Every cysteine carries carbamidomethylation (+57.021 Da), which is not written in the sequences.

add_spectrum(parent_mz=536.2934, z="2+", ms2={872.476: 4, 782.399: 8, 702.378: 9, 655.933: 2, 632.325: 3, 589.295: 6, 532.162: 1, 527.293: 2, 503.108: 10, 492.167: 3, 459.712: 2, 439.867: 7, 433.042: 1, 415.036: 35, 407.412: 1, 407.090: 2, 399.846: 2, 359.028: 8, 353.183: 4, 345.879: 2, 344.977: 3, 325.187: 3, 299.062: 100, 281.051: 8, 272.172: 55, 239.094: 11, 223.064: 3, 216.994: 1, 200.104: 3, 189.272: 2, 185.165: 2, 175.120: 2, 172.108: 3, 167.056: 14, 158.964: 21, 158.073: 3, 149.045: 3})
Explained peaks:
175.12  y(1)
272.17  y(2)
589.30  y(5)
702.38  y(6)
872.48  y(8)
200.10  b(2)
353.18  b(4)-17
782.40  b(8)-18
172.11  a(2)
527.29  p-18(2+)
Sequences that fit:
- QAGLLTTDPR (confidence 99%)
Mods: none | Formula: C45H78N14O16 | Theoretical neutral mass: 1070.5720 Da | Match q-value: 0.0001 | Protein: Small ribosomal subunit protein uS9m (MRPS9, P82933) | Neutral mass: 1070.572 Da | Stretches of unproven order: Q1-A2, G3-L4, T6-D8

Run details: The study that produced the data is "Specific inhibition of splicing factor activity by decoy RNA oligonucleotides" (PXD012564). Organism of origin: Homo sapiens. The sample: strain: HEK293; material: nuclear extract; extract: biotinylated RNA oligonucleotide pull-down. The peptides come from proteins digested with trypsin. The peptides were measured on Q Exactive. Multiply charged fragments may be listed at their singly charged m/z, since the data were charge-deconvoluted.